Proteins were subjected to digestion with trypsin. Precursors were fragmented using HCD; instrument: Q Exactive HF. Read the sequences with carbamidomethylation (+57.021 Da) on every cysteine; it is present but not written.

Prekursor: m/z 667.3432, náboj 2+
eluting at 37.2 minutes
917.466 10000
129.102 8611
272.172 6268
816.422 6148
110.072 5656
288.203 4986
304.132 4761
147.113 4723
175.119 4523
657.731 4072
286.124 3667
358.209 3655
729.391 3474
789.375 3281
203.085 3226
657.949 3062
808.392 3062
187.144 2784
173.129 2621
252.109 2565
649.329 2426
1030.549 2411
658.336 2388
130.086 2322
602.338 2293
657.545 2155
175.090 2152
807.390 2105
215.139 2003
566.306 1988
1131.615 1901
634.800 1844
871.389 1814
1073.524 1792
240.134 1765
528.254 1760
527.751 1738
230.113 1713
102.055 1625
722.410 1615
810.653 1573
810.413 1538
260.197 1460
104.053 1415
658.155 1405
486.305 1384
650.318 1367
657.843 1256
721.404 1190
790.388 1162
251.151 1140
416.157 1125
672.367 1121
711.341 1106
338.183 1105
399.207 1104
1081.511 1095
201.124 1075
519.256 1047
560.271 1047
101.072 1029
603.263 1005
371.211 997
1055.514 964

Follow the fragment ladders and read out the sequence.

The neutral mass of the precursor (m/z 667.3432, 2+) is 1332.672 Da.

y series, read from the C-terminus, starting from water plus a proton (19.018):
y1 147.113: +128.095 = K
y3 358.209: +211.096 = possibly N + P
y4 486.305: +128.096 = K
y(n) 672.367: +186.062 = possibly W, or A + D, or E + G
y(n) 729.391: +57.024 = G
y(n) 816.422: +87.031 = S
y(n) 917.466: +101.044 = T
y(n) 1030.549: +113.083 = L/I
y(n) 1131.615: +101.066 = T
Between the last y ion and the whole peptide (MH+): 202.06 = possibly A + M, or D + S

b-ion series, N-terminus onward, starting at 1.007 (a proton):
b2 203.085: +202.078 = possibly A + M, or D + S, or T + T
b3 304.132: +101.047 = T
b(n) 1073.524: +769.392 = a stretch of undetermined residues
Final b -> MH+ less water: 242.14 = possibly E + L/I, or K + N

Given the precursor mass, the b ion at 1073.524 and the y ion at 358.209 break bonds that are 97.05 apart: P
Given the precursor mass, the b ion at 1073.524 and the y ion at 147.113 break bonds that are 114.05 apart: N

These steps get as far as [gap 202.078]TLTSG[gap 186.062]KPNK, leaving the gaps open. L = Leu or Ile.

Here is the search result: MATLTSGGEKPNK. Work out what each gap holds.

Gap 202.078 -> MA (202.078)
Gap 186.062 -> GE (186.064)
Peptide mass: 1332.671 Da (calculated).

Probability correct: 99%
What each peak is: 102.06: immonium E | 104.05: immonium M | 129.10: y1-18 | 130.09: y1-17 | 147.11: y1 | 175.09: a2 | 203.09: b2 | 286.12: b3-18 | 304.13: b3 | 358.21: y3 | 399.21: b4-18 | 486.31: y4 | 528.25: b11-18(2+) | 566.31: y11(2+) | 658.34: prec-18(2+) | 672.37: y6 | 729.39: y7 | 816.42: y8 | 917.47: y9 | 1030.55: y10 | 1055.51: b11-18 | 1073.52: b11 | 1131.62: y11